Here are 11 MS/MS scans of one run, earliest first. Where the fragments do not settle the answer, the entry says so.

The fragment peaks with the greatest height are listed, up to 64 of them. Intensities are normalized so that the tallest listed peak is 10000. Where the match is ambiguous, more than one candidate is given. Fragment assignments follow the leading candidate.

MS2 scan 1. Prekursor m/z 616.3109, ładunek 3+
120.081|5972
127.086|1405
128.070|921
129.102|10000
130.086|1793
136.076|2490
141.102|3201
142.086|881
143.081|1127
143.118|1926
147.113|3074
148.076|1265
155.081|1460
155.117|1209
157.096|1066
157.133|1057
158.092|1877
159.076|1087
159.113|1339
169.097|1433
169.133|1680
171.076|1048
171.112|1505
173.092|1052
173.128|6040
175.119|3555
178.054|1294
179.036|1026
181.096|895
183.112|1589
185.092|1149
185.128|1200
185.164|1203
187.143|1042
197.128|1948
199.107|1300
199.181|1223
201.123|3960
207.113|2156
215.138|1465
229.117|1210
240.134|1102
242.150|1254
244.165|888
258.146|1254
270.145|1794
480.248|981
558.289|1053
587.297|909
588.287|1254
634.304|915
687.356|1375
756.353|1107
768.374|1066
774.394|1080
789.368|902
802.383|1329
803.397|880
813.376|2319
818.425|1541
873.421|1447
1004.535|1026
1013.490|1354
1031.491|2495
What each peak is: y1 +K 147.113 | y6 802.383 | y7 +A 873.421 | y9²⁺ +KN 558.289 | y1-H2O 129.102 | y1-NH3 130.086 | y6 13C 803.397
Ranked matches:
1. QVSNMVAKNAEM[Oxidation]HKNK with an M+2 precursor [uncertain]
2. Q[Deamidated]VSNMVAKNAEM[Oxidation]HKNK with an M+1 precursor [outside chance]
3. QVSN[Deamidated]MVAKNAEM[Oxidation]HKNK with an M+1 precursor [outside chance]
The 1 Da shift has two readings: isotope or deamidation.

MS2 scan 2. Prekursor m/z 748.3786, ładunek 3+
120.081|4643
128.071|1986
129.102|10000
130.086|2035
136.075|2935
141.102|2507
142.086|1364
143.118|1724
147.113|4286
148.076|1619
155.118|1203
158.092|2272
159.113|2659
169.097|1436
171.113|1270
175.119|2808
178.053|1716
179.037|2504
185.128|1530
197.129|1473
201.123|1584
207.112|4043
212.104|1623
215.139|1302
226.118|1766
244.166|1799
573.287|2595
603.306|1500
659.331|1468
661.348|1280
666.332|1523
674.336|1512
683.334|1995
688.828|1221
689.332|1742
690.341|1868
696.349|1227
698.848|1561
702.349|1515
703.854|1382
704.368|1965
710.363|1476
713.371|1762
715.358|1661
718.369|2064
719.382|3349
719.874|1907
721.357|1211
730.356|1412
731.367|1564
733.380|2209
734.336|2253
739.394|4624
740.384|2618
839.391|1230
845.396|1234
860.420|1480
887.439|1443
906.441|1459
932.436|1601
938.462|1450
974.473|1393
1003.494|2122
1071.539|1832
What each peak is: y1 +R 175.119 | y5 603.306 | y6 +T 704.368 | y8 +AM 906.441 | y9 +P 1003.494 | b6 718.369 | y1-NH3 158.092 | y12-H2O²⁺ 689.332 | imm. F 120.081 | b6 13C 719.382
Ranked matches:
1. SWPSFLEHRVPAMTEEVAR with an M+1 precursor [favoured]

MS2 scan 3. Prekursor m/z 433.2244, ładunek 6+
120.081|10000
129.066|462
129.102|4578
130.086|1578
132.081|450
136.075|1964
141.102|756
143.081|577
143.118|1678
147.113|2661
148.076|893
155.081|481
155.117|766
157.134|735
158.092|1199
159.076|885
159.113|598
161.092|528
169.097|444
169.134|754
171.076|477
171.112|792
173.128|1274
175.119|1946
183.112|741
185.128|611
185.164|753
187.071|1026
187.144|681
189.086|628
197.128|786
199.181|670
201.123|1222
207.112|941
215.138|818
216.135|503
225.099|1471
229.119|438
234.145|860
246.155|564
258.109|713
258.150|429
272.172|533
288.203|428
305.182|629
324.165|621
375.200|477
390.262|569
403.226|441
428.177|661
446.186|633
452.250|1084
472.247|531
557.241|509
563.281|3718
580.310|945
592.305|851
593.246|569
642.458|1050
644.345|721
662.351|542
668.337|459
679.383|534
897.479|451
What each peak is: y1 +K 147.113 | y6 662.351 | b2 +EK 258.150 | y1-H2O 129.102 | y1-NH3 130.086 | y6-H2O 644.345 | imm. F 120.081
Ranked matches:
1. EKESALFSTELSVLHNFFSPSPK [outside chance]
2. LQVEHPVTEMITGTDLVEWQLR [outside chance]
Different peptides fit this precursor.

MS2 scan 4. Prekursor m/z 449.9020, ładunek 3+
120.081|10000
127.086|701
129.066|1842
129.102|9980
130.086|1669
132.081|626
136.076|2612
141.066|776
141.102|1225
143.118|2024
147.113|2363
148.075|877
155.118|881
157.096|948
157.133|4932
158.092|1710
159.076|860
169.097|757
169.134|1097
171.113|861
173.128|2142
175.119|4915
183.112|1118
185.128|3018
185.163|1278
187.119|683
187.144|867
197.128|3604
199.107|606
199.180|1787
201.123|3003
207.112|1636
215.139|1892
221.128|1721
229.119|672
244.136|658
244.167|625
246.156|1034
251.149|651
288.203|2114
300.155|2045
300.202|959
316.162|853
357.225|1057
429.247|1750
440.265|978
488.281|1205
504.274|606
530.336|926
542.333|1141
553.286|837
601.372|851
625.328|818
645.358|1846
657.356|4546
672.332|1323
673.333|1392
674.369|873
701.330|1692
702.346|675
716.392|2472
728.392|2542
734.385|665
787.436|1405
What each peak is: y1 +R 175.119 | y4 +LLE 530.336 | y5 +A 601.372 | y6 +D 716.392 | y7 +A 787.436 | b4²⁺ 207.112 | b6²⁺ +M[Oxidation]A 316.162 | a2 158.092
Ranked matches:
1. NARAM[Oxidation]ADALLER with an M+1 precursor [probable]

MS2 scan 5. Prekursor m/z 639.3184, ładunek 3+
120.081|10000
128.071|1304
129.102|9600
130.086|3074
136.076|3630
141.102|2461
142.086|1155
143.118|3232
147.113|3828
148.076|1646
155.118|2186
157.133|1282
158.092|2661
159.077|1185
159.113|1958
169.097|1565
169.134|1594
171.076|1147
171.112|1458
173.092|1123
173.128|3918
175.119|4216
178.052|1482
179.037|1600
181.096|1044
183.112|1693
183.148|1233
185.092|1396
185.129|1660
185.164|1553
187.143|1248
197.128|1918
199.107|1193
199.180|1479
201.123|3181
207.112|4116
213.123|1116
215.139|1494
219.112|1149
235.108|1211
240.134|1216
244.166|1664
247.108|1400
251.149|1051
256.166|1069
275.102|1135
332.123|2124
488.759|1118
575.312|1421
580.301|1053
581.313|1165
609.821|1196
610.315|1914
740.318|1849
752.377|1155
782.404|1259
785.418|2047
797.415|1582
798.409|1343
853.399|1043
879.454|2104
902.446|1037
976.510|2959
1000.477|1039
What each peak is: y3²⁺ +VKA 159.113 | y8 782.404 | y9 +P 879.454 | y10 +P 976.510 | y10²⁺ 488.759 | b2 +LS 201.123 | b2-H2O 183.112 | a2 173.128 | imm. Y 136.076
Ranked matches:
1. LSLEGDHSTPPSAYGSVKA [probable]

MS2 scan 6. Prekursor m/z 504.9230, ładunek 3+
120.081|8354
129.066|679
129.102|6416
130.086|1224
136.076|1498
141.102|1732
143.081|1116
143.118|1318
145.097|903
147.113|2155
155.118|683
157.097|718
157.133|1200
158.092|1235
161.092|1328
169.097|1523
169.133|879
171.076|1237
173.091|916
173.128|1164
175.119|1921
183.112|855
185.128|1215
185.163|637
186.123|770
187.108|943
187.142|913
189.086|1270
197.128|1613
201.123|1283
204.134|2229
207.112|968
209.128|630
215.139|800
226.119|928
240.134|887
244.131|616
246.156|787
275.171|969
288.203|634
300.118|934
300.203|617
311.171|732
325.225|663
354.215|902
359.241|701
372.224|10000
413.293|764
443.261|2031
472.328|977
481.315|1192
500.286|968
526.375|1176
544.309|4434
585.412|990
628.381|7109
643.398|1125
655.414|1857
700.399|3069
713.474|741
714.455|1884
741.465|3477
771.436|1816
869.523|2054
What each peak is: y1 +K 147.113 | y2 +G 204.134 | b5 628.381 | b6 +L 741.465 | y1-H2O 129.102 | y1-NH3 130.086 | y2-H2O 186.123 | y2-NH3 187.108 | b2-H2O 240.134 | imm. Y 136.076
Ranked matches:
1. EKEKILSSDDYGK with an M+1 precursor [probable]

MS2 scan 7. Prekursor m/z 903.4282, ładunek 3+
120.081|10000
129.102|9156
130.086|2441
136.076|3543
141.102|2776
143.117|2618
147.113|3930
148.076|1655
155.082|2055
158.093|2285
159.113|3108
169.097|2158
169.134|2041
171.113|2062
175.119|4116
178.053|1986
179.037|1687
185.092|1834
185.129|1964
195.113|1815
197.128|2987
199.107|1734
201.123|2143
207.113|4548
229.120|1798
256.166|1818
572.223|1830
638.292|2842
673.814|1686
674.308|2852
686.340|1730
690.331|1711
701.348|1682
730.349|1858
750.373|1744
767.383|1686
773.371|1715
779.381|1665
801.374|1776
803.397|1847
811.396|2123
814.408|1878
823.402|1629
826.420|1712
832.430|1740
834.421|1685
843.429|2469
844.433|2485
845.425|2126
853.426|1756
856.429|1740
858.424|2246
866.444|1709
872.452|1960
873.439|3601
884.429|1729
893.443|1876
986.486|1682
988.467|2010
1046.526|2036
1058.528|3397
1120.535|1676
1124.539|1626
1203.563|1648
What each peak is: y1 +R 175.119 | y7 844.433 | y10 +EMV 1203.563 | y21³⁺ 811.396 | b8 884.429 | y1-NH3 158.093 | y7-H2O 826.420 | y13-NH3²⁺ 773.371 | y14-H2O²⁺ 801.374 | b8-H2O 866.444 | a8 856.429 | imm. F 120.081 | imm. Y 136.076 | y7 13C 845.425
Ranked matches:
1. AGM[Oxidation]FVSKFFGGYVPEMVLTPDDQR with an M+1 precursor [uncertain]
2. AGM[Oxidation]FVSKFFGGYVPEMVLTPDDQ[Deamidated]R [outside chance]
The 1 Da shift has two readings: isotope or deamidation.

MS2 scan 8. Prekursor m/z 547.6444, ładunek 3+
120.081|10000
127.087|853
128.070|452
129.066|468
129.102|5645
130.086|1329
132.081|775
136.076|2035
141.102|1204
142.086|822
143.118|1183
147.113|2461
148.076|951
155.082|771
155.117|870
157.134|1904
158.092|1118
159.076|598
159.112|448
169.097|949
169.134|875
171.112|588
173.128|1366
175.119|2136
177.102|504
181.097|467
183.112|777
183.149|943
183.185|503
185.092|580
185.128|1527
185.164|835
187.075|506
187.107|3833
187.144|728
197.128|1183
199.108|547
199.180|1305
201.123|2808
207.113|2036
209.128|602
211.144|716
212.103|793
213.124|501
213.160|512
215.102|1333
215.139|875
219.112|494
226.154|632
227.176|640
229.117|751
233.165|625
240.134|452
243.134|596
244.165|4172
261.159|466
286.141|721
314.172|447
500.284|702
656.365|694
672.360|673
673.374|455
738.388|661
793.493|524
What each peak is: y1 +K 147.113 | y2 +P 244.165 | y5²⁺ +VFH 314.172 | b2 +LL 227.176 | y1-H2O 129.102 | y1-NH3 130.086 | y2-H2O 226.154 | b12-H2O²⁺ 738.388 | a2 199.180 | imm. F 120.081
Ranked matches:
1. LLNFLM[Oxidation]KHVFHPK with an M+1 precursor [favoured]

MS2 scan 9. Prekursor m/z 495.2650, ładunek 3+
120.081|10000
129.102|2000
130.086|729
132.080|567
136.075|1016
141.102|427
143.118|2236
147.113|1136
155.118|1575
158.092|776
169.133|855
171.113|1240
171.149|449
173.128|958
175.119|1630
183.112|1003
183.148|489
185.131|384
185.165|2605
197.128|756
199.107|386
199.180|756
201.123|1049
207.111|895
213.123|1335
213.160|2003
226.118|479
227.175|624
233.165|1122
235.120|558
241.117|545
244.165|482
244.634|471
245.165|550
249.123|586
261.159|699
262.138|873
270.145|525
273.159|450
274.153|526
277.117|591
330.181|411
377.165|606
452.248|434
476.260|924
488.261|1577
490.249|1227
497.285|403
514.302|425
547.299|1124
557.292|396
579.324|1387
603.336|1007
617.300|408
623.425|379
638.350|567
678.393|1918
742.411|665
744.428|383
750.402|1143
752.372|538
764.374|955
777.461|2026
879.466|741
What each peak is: y1 +K 147.113 | y2 +N 261.159 | y5 +KTG 547.299 | y5²⁺ 274.153 | b2 +AI 185.131 | b3²⁺ +R 171.113 | b5 +DF 603.336 | b6 +F 750.402 | y1-H2O 129.102 | y1-NH3 130.086 | imm. F 120.081
Ranked matches:
1. AIRDFFWKTGNK with an M+1 precursor [probable]
2. AIRDFFWKTGN[Deamidated]K [outside chance]
The 1 Da shift has two readings: isotope or deamidation.

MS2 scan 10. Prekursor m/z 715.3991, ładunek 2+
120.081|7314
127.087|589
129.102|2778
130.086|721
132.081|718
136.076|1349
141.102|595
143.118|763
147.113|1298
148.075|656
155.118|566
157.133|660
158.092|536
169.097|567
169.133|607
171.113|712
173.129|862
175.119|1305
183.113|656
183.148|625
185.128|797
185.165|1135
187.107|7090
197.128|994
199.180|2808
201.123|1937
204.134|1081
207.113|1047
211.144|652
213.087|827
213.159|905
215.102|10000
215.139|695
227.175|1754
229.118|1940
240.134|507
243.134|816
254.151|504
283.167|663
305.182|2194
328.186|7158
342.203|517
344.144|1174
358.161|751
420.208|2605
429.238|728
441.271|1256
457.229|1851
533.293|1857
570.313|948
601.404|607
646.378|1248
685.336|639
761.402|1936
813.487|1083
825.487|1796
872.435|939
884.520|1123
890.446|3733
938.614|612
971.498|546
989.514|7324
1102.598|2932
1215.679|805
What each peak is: y1 +K 147.113 | y2 +G 204.134 | y3 +T 305.182 | y4 +D 420.208 | y5 +I 533.293 | y6 +I 646.378 | y7 +D 761.402 | y8 +E 890.446 | y9 +V 989.514 | y10 +I 1102.598 | y11 +L 1215.679 | b2 +N[Deamidated]V 215.102 | b3 +L 328.186 | b4 +I 441.271 | y1-H2O 129.102 | y1-NH3 130.086 | y8-H2O 872.435 | y9-H2O 971.498 | a2 187.107 | internal VL-CO 185.165 | internal LI-CO 199.180 | internal VE-CO 201.123 | internal VL 213.159 | internal LI 227.175 | internal VE 229.118 | internal IVE 342.203 | internal VED 344.144 | internal EDI 358.161 | internal IVED 457.229
Ranked matches:
1. N[Deamidated]VLIVEDIIDTGK [secure]

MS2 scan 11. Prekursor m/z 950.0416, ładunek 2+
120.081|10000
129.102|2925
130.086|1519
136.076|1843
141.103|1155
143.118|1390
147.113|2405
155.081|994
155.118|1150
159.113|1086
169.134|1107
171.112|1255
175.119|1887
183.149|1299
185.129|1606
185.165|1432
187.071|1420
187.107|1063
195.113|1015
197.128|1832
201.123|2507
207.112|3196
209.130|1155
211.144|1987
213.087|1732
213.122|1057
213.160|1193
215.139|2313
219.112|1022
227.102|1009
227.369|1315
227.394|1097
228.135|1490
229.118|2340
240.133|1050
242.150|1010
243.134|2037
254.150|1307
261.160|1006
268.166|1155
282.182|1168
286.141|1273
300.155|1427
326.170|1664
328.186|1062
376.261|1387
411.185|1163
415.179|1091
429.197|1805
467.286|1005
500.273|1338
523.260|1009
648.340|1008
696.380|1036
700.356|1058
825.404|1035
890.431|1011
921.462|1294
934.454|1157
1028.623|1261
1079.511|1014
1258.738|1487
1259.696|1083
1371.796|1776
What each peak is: y1 +K 147.113 | y10 1028.623 | y12 +TE 1258.738 | y13 +L 1371.796 | b2 +EL 243.134 | b4 +AD 429.197 | y1-H2O 129.102 | y1-NH3 130.086 | b4-H2O 411.185 | a2 215.139
Ranked matches:
1. ELADVLTEAVVDSILAIK [probable]

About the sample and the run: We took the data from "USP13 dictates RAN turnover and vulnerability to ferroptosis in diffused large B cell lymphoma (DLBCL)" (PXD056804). Biological source: Homo sapiens. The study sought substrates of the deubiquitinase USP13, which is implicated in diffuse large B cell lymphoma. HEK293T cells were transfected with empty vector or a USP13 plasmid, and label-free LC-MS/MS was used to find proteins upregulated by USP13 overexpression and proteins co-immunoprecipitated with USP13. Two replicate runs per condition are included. Experimental condition: strain: HEK293T; material: cells; genotype: empty vector; medium: DMEM with 10% fetal bovine serum; time: 48 h after transfection. Protein cleavage by trypsin. Fragment spectra were generated by HCD and measured on Q Exactive.